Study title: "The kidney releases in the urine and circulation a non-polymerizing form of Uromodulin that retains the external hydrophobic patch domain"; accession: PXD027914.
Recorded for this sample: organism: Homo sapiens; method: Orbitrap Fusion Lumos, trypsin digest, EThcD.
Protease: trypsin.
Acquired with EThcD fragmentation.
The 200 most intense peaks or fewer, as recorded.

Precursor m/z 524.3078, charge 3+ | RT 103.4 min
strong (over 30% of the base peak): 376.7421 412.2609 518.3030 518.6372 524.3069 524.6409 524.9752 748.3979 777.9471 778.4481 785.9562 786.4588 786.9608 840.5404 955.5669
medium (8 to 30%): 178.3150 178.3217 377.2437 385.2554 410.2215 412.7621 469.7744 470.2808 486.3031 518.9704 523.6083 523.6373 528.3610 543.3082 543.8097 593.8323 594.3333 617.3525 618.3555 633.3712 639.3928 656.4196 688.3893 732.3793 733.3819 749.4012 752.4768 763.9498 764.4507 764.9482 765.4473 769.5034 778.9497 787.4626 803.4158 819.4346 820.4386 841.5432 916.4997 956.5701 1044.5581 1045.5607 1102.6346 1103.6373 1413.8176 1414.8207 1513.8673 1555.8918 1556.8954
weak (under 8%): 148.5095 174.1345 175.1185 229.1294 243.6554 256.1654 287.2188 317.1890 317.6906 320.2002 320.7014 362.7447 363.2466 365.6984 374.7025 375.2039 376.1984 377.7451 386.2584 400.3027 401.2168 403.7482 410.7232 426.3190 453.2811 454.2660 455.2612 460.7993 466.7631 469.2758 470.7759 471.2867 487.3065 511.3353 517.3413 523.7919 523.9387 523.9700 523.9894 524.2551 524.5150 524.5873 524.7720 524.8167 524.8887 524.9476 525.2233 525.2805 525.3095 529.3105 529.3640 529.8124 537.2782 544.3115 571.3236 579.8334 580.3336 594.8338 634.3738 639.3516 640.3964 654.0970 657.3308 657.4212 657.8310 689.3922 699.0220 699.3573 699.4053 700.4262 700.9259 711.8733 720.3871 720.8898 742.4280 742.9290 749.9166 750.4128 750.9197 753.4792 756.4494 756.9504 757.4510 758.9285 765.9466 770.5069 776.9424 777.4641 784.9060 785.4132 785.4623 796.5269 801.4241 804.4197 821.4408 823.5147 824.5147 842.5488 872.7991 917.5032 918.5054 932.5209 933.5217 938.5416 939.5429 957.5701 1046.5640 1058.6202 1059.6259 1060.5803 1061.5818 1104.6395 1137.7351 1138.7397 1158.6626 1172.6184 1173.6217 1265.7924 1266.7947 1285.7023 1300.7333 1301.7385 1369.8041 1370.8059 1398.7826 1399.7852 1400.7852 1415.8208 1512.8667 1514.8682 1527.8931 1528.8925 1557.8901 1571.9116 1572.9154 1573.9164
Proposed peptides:
#1 RLLQQLADFTPLR - 0.99
Mods: none; Monoisotopic mass: 1569.8991 Da; Error: +1.6 ppm; Matched intensity: 66%; Cleavages seen: 12 of 12; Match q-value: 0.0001
Fragment annotation: [(174.1345, "c1"), (175.1185, "y1"), (243.6554, "y4++"), (287.2188, "c2"), (317.1890, "y5++"), (320.2002, "b5++"), (320.7014, "b5++ isotope"), (365.6984, "y6-H2O++"), (374.7025, "y6++"), (375.2039, "y6++ isotope"), (376.7421, "b6++"), (377.2437, "b6++ isotope"), (377.7451, "b6++ 2nd isotope"), (385.2554, "y3"), (386.2584, "y3 isotope"), (400.3027, "c3"), (401.2168, "y7-H2O++"), (403.7482, "b7-NH3++"), (410.2215, "y7++"), (410.7232, "y7++ isotope"), (412.2609, "b7++"), (412.7621, "b7++ isotope"), (466.7631, "y8++"), (469.2758, "y4-NH3"), (469.7744, "b8++"), (470.2808, "b8++ isotope"), (486.3031, "y4"), (487.3065, "y4 isotope"), (511.3353, "b4"), (518.3030, "prec-H2O+++"), (518.6372, "prec-H2O+++ isotope"), (518.9704, "prec-H2O+++ 2nd isotope"), (524.3069, "prec+++"), (524.6409, "prec+++ isotope"), (528.3610, "c4"), (529.3640, "c4 isotope"), (543.3082, "b9++"), (543.8097, "b9++ isotope"), (544.3115, "b9++ 2nd isotope"), (593.8323, "b10++"), (594.3333, "b10++ isotope"), (594.8338, "b10++ 2nd isotope"), (617.3525, "z5"), (618.3555, "z5 isotope"), (633.3712, "y5"), (634.3738, "y5 isotope"), (639.3928, "b5"), (640.3964, "b5 isotope"), (656.4196, "c5"), (657.4212, "c5 isotope"), (732.3793, "z6"), (733.3819, "z6+H"), (748.3979, "y6"), (749.4012, "y6 isotope"), (752.4768, "b6"), (753.4792, "b6 isotope"), (785.9562, "prec++"), (786.4588, "prec++ isotope"), (786.9608, "prec++ 2nd isotope"), (787.4626, "prec++ 3rd isotope"), (801.4241, "y7-H2O"), (803.4158, "z7"), (804.4197, "z7+H"), (819.4346, "y7"), (820.4386, "y7 isotope"), (821.4408, "y7 2nd isotope"), (823.5147, "b7"), (824.5147, "b7 isotope"), (840.5404, "c7"), (841.5432, "c7 isotope"), (842.5488, "c7 2nd isotope"), (916.4997, "z8"), (917.5032, "z8+H"), (918.5054, "z8+H isotope"), (932.5209, "y8"), (933.5217, "y8 isotope"), (938.5416, "b8"), (939.5429, "b8 isotope"), (955.5669, "c8"), (956.5701, "c8 isotope"), (957.5701, "c8 2nd isotope"), (1044.5581, "z9"), (1045.5607, "z9+H"), (1046.5640, "z9+H isotope"), (1060.5803, "y9"), (1061.5818, "y9 isotope"), (1102.6346, "c9"), (1103.6373, "c9 isotope"), (1104.6395, "c9 2nd isotope"), (1172.6184, "z10"), (1173.6217, "z10+H"), (1285.7023, "z11"), (1300.7333, "c11"), (1301.7385, "c11 isotope"), (1398.7826, "z12"), (1399.7852, "z12+H"), (1400.7852, "z12+H isotope"), (1413.8176, "c12"), (1414.8207, "c12 isotope"), (1415.8208, "c12 2nd isotope")]